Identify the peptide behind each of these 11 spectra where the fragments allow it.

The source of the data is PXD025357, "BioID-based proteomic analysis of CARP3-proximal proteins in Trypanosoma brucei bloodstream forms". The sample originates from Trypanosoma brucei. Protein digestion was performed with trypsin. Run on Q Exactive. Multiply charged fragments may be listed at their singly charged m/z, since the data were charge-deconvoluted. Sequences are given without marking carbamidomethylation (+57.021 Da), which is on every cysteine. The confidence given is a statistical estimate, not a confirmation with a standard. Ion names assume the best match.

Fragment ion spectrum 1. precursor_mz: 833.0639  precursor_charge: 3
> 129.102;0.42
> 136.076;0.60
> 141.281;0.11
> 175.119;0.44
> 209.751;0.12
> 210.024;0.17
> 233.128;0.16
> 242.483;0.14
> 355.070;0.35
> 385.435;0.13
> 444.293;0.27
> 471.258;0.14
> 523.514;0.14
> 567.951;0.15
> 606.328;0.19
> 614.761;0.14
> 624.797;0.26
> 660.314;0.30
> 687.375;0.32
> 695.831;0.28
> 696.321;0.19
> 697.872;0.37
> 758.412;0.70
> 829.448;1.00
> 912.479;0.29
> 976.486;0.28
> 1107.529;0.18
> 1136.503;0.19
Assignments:
175.119 y1 +R
444.293 y4 +VVA
687.375 y6 +QD
758.412 y7 +A
829.448 y8 +A
976.486 y9 +M(+15.99)
1107.529 y10 +M
624.797 b11^2
660.314 b12^2 +A
695.831 b13^2 +A
136.076 imm(Y)
Top hit: VKADRDESSPYAAMM(+15.99)AAQDVVAR
Conf.: 80%
Alternative assignments: VKADRDESSPYAAM(+15.99)MAAQDVVAR (5%)
Protein match: Small ribosomal subunit protein uS11 (RPS14, P19800)

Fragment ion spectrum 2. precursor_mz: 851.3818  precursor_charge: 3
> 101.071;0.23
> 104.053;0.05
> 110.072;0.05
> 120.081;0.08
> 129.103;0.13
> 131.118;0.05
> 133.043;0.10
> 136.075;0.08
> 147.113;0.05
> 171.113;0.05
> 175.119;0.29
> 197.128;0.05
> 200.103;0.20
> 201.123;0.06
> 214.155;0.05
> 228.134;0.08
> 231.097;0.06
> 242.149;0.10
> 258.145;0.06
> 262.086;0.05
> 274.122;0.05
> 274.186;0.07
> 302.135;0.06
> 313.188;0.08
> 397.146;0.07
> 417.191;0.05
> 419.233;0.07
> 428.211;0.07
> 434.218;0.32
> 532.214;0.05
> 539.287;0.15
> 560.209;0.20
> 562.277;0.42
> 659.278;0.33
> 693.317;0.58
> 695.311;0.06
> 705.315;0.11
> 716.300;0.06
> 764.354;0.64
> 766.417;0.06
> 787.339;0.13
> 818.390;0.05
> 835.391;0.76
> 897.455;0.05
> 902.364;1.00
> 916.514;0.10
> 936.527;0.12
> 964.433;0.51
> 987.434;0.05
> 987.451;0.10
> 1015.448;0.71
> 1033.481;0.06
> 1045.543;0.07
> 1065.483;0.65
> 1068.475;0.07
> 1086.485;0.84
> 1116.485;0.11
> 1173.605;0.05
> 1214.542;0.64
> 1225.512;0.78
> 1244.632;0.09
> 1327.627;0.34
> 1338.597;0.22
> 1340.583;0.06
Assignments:
175.119 y1 +R
274.186 y2 +V
434.218 y3 +C
562.277 y4 +Q
693.317 y5 +M
764.354 y6 +A
835.391 y7 +A
964.433 y8 +E
1065.483 y9 +T
1225.512 y10 +C
1338.597 y11 +L
397.146 b4
560.209 b5 +Y
659.278 b6 +V
716.300 b7 +G
787.339 b8 +A
902.364 b9 +D
1015.448 b10 +L
1086.485 b11 +A
1214.542 b12 +Q
1327.627 b13 +L
417.191 y3-17
1068.475 b11-18
532.214 a5
987.451 a10
200.103 int. AQ
214.155 int. QL-28
228.134 int. VGA
231.097 int. TE
242.149 int. QL
262.086 int. CT
274.122 int. LC
302.135 int. TEA
313.188 int. LAQ
428.211 int. DLAQ
101.071 imm(Q)
104.053 imm(M)
110.072 imm(H)
133.043 imm(C(cam))
136.075 imm(Y)
Top hit: DSHGYVGADLAQLCTEAAMQCVR
Conf.: 99%
Molecular formula: C104H166N32O37S3 | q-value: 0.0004 | Protein match: Valosin-containing protein homolog (Tb10.70.1190, Q38B27)

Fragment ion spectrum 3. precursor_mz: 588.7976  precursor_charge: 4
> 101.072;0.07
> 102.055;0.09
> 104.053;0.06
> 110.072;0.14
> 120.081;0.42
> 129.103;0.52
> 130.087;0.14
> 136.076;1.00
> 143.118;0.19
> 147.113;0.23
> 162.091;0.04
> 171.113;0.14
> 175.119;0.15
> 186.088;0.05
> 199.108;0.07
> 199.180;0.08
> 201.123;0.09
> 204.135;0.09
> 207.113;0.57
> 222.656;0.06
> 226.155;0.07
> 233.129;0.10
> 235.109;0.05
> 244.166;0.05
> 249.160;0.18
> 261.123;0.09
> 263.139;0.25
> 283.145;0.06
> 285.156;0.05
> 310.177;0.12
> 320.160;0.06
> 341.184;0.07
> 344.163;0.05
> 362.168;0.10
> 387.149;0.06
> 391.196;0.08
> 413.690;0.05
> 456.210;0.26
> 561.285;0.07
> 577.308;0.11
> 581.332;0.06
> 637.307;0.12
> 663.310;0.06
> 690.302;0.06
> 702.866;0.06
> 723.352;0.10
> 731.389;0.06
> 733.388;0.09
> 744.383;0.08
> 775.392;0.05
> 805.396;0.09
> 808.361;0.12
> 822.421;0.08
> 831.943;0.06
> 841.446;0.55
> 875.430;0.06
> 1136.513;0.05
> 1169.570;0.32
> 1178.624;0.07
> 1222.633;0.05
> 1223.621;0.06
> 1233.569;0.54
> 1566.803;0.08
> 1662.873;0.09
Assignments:
147.113 y1 +K
310.177 y2 +Y
875.430 y7
1222.633 y10 +PHL
1662.873 y14
831.943 y14^2
235.109 b2 +SF
129.103 y1-18
130.087 y1-17
731.389 y12-17^2
207.113 a2
341.184 int. PKD
456.210 int. PKDD
101.072 imm(Q)
104.053 imm(M)
110.072 imm(H)
120.081 imm(F)
136.076 imm(Y)
Top hit: SFPKDDPSQKPHLTSFMVYK
Conf.: 90%
Molecular formula: C108H162N26O31S | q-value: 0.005

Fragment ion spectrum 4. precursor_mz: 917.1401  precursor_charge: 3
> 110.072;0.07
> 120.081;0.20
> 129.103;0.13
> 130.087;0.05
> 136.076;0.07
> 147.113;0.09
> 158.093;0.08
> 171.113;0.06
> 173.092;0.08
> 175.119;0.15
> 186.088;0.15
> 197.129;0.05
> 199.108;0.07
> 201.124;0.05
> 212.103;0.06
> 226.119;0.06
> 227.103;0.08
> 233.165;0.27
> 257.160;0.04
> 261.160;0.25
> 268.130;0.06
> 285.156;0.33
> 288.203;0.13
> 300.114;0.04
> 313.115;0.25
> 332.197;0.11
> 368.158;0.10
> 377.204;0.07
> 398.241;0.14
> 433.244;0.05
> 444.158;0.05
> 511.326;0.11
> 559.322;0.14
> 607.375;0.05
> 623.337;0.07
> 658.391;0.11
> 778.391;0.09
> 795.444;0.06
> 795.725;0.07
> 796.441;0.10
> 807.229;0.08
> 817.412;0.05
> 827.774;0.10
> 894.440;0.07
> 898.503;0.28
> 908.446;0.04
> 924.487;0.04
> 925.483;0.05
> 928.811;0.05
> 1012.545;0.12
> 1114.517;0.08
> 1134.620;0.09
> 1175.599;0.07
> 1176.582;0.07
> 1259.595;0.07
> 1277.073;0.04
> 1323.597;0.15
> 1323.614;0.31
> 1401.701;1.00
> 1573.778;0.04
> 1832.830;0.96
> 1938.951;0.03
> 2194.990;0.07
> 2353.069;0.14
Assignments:
147.113 y1 +K
377.204 y3 +TE
894.440 y8
1323.614 y12
186.088 b2 +NA
285.156 b3 +V
398.241 b4 +L
511.326 b5 +L
129.103 y1-18
130.087 y1-17
268.130 b3-17
158.093 a2
257.160 a3
120.081 imm(F)
Top hit: NAVLLVFANKQDLPNAM(+15.99)STTEVTEK
Conf.: 90%
Molecular formula: C119H197N31O41S | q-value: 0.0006

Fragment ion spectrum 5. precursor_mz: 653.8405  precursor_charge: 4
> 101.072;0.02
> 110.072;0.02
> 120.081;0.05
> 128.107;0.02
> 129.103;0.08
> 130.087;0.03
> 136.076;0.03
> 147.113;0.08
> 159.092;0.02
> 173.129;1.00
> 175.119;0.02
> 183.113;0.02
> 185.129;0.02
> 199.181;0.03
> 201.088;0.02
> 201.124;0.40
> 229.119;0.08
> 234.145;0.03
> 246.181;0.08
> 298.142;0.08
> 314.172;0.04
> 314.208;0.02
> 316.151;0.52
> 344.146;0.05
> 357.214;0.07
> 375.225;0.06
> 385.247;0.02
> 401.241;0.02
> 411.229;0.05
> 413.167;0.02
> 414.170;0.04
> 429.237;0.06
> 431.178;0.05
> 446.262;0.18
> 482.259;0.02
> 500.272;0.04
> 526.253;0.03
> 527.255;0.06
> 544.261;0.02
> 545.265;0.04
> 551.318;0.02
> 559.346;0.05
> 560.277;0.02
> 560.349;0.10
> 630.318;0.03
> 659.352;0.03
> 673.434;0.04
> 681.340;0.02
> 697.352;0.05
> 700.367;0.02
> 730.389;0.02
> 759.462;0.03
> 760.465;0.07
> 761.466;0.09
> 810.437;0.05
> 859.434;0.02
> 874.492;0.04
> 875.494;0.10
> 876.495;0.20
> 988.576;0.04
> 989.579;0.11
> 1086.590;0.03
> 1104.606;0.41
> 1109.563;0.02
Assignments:
147.113 y1 +K
234.145 y2 +S
551.318 y5 +FGL
1109.563 y10
526.253 y15^3
229.119 b2 +DL
357.214 b3 +K
697.352 b6 +PEN
810.437 b7 +I
129.103 y1-18
130.087 y1-17
201.124 a2
110.072 imm(H)
120.081 imm(F)
Top hit: DLKPENILLTGDGHCVLADFGLSK
Conf.: 90%
Molecular formula: C115H186N30O37S | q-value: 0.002 | Protein match: Serine/threonine-protein kinase, putative (Tb03.48O8.470, Q582V7)

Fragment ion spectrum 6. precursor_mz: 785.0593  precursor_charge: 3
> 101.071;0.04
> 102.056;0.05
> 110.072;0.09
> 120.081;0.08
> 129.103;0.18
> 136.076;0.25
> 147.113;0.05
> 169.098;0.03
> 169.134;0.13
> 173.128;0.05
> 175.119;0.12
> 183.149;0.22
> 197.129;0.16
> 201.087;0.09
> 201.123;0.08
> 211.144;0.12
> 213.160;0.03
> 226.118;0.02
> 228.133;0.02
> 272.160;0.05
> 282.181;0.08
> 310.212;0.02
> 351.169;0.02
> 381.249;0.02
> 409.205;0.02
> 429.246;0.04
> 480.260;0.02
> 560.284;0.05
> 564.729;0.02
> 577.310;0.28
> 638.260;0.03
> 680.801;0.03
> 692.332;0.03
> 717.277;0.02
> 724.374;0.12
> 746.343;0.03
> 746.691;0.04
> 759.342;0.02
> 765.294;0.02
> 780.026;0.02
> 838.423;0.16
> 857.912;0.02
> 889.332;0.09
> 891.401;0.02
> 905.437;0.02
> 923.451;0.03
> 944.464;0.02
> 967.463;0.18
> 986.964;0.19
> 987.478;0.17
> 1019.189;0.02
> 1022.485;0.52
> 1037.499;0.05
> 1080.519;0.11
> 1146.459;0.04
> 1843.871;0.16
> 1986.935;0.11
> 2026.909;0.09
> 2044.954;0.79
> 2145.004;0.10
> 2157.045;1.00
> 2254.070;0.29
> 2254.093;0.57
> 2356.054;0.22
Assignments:
175.119 y1 +R
857.912 y13^2
1843.871 y14 +E
986.964 y15^2 +E
1022.485 y16^2 +A
2157.045 y17 +L
2254.093 y18 +P
197.129 b2 +VP
310.212 b3 +L
381.249 b4 +A
169.134 a2
183.149 int. PL-28
201.087 int. AE
211.144 int. PL
282.181 int. PLA
101.071 imm(Q)
102.056 imm(E)
Top hit: VPLAEEEEREEQQEQQLIR
Conf.: 90%
Molecular formula: C98H161N29O38 | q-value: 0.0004 | Protein match: Uncharacterized protein (Tb06.5F5.940, Q583L9)

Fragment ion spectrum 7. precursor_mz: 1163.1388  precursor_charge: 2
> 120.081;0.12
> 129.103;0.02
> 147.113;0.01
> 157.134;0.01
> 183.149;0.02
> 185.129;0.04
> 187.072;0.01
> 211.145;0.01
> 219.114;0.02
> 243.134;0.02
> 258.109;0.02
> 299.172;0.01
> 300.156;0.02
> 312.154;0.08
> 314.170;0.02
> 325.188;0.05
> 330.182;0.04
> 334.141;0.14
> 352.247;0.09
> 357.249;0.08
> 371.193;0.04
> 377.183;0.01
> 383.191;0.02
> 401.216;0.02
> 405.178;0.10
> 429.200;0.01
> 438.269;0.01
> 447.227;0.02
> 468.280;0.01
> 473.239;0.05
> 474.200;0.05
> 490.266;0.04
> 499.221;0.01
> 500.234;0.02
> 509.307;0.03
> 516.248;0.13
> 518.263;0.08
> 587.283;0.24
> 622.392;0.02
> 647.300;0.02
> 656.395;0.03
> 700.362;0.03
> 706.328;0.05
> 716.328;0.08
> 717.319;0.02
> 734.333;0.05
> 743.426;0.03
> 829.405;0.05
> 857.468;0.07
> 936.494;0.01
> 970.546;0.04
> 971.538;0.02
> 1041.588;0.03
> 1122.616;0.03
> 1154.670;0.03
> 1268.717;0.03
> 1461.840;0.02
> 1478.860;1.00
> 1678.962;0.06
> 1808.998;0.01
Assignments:
147.113 y1 +K
357.249 y3 +PI
656.395 y6 +GLE
743.426 y7 +S
857.468 y8 +N
970.546 y9 +L
1041.588 y10 +A
1154.670 y11 +L
1268.717 y12 +N
1478.860 y14 +PI
1678.962 y16 +SI
219.114 b2 +FA
334.141 b3 +D
405.178 b4 +A
518.263 b5 +L
647.300 b6 +E
734.333 b7 +S
129.103 y1-18
468.280 y4-18
1461.840 y14-17
716.328 b7-18
829.405 b8-18
377.183 a4
490.266 a5
157.134 int. AL-28
183.149 int. IP-28
185.129 int. AL
187.072 int. AD
211.145 int. IP
243.134 int. LE
258.109 int. ADA
299.172 int. NLA
300.156 int. DAL
314.170 int. ALE
325.188 int. PIN
371.193 int. ADAL
429.200 int. DALE
438.269 int. IPIN
509.307 int. PINLA
622.392 int. PINLAL
120.081 imm(F)
Top hit: FADALESIPINLALNSGLEPIK
Conf.: 99%
Molecular formula: C106H173N25O33 | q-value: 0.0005 | Protein match: T-complex protein 1 subunit epsilon (Tb11.01.5860, Q382B2)

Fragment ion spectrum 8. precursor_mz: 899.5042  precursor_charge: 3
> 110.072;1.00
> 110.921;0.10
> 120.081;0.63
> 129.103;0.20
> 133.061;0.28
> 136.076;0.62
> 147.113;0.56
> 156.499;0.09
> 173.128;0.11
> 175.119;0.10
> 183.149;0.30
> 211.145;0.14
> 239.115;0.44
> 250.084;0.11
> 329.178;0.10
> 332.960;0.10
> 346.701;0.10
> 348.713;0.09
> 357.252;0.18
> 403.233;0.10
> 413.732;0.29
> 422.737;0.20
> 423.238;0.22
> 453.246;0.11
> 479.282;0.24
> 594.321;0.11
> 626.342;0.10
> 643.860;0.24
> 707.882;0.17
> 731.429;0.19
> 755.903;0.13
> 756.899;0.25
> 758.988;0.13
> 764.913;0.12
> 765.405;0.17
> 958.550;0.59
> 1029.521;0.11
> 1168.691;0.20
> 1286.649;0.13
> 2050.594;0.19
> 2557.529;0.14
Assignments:
147.113 y1 +K
731.429 y7
958.550 y9 +QV
1168.691 y11 +PI
239.115 b2 +HT
594.321 b5 +LEI
422.737 b7^2 +IH
479.282 b8^2 +L
643.860 b11^2 +LTD
707.882 b12^2 +Q
764.913 b13^2 +N
129.103 y1-18
413.732 b7-18^2
755.903 b13-18^2
183.149 int. PI-28
211.145 int. PI
453.246 int. QNPI
110.072 imm(H)
423.238 b7^2 13C
Top hit: HTLEIIHLLTDQNPIQVVIDAVSK
Conf.: 90%
Molecular formula: C121H202N32O37 | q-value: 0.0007 | Protein match: 40S ribosomal protein S5, putative (Tb11.02.4170, Q385D9)

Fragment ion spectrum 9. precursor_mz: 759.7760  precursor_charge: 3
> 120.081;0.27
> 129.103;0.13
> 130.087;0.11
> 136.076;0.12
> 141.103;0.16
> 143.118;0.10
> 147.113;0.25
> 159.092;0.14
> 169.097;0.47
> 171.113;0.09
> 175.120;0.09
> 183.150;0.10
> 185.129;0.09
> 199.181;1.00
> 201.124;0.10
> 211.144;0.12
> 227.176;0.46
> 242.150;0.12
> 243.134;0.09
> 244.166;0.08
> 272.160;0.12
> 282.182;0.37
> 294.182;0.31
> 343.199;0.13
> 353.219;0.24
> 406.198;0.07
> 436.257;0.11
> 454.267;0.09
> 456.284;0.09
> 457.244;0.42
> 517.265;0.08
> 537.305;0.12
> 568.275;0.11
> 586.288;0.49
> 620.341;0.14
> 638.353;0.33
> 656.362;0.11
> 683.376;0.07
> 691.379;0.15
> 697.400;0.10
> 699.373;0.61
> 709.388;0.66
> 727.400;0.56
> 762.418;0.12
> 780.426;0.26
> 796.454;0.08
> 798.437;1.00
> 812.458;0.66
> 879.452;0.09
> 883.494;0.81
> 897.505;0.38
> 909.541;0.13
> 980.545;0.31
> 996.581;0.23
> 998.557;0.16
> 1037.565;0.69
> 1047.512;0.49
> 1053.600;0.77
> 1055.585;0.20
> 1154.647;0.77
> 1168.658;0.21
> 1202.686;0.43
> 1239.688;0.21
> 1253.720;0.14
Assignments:
147.113 y1 +K
294.182 y2 +F
457.244 y3 +Y
586.288 y4 +E
699.373 y5 +I
812.458 y6 +L
883.494 y7 +A
996.581 y8 +L
1053.600 y9 +G
1154.647 y10 +T
1253.720 y11 +V
227.176 b2 +II
129.103 y1-18
130.087 y1-17
568.275 y4-18
199.181 a2
141.103 int. PA-28
143.118 int. AV-28
169.097 int. PA
171.113 int. AV
183.150 int. IP-28
185.129 int. AI
201.124 int. VT
211.144 int. IP
242.150 int. AAV
243.134 int. IE
272.160 int. AVT
282.182 int. IPA
343.199 int. TAAV
353.219 int. PAIA
406.198 int. IEY
454.267 int. PAIAT
120.081 imm(F)
136.076 imm(Y)
Top hit: IIPAIATTTAAVTGLALIEYFK
Conf.: 99%
Molecular formula: C108H177N23O30 | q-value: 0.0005 | Protein match: Ubiquitin-like 1-activating enzyme E1A (Tb09.211.3610, Q38DE8)

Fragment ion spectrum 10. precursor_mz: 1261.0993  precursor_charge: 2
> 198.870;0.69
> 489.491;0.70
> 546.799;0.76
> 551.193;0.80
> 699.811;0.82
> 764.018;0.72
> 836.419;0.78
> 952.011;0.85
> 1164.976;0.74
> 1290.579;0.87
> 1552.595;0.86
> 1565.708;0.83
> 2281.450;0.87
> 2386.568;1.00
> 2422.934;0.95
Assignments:
836.419 y8
1565.708 y15
Top hit: AEVSDVANAVLNGADCVMLSGETAK
Conf.: 60%

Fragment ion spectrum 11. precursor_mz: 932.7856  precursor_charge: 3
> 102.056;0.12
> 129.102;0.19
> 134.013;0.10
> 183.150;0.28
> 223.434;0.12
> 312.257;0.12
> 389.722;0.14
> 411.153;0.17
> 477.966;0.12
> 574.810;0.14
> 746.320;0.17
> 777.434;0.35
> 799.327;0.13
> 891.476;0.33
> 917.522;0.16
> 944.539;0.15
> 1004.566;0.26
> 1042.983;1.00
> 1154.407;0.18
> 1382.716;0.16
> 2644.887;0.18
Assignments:
777.434 y7
891.476 y8 +N
1004.566 y9 +I
1154.407 b10
102.056 imm(E)
Top hit: (-17.03)-QEDMPFNHDGISPDLIINPHAIPSR
Conf.: 60%